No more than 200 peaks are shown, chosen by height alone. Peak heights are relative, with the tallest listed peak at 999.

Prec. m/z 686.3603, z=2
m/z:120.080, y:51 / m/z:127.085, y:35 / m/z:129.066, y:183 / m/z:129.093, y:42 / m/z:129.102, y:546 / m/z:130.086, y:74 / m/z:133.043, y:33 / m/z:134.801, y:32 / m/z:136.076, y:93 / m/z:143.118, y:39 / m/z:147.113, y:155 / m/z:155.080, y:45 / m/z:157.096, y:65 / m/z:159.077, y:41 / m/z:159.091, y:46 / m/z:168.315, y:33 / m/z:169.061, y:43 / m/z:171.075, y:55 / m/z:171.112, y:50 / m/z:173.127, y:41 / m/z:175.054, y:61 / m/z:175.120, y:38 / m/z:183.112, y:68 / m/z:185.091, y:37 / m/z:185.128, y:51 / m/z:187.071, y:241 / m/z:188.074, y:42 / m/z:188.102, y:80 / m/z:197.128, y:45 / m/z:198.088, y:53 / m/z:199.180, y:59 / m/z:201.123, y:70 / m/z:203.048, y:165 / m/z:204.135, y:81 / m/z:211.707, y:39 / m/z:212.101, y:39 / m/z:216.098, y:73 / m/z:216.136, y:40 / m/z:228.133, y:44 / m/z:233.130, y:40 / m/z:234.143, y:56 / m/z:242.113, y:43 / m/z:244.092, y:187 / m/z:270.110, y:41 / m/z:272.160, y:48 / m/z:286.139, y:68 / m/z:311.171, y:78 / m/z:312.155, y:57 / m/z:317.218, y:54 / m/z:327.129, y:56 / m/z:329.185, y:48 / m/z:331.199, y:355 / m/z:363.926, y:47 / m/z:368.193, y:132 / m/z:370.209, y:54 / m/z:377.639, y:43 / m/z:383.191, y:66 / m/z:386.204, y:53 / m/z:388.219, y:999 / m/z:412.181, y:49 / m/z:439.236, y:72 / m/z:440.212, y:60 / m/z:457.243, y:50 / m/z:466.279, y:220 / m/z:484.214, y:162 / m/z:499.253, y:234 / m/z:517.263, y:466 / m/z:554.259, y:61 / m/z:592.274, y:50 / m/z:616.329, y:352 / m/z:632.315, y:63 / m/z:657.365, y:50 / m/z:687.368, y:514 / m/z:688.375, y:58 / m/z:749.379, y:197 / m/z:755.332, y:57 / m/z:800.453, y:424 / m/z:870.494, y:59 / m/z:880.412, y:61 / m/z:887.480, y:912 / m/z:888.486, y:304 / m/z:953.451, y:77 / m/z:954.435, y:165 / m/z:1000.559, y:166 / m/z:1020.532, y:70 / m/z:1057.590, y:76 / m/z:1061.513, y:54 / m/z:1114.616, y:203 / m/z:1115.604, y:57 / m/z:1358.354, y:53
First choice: AGEGGLSLAVEGPSK, 99%
PTMs: none; Error: +1.4 ppm; Explained intensity: 64%; Organism: Homo sapiens
Peaks accounted for:
388.219  y4
887.480  y9
129.102  y1-H2O
517.263  y5
800.453  y8
331.199  y3
616.329  y6
888.486  y9 13C
187.071  internal GE
499.253  y5-H2O
1114.616  y12
244.092  internal GEG
129.066  b2
1000.559  y10
147.113  y1
1057.590  y11
130.086  y1-NH3
201.123  internal LS
286.139  internal VEG
183.112  internal LS-H2O
383.191  internal VEGP
157.096  internal PS-CO
554.259  b7-H2O
234.143  y2
370.209  y4-H2O
185.128  internal LA
171.112  internal GL
272.160  internal SLA
155.080  internal GP
228.133  internal GGL
169.061  internal GE-H2O
242.113  internal GPS
188.074  internal GE 13C
159.077  internal GE-CO
173.127  internal LS-CO
216.136  y2-H2O
143.118  internal GL-CO
185.091  internal PS
127.085  internal GP-CO

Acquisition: Sample from Homo sapiens. The sample: strain: HCA2-hTert; material: primary fibroblasts; genotype: wild type; treatment: heavy SILAC labeling (13C6 Arg, 13C6 Lys); time: 0 days of labeling; medium: SILAC MEM with 15% dialyzed FBS; setting: confluent quiescent culture. Peptide fragmentation: HCD.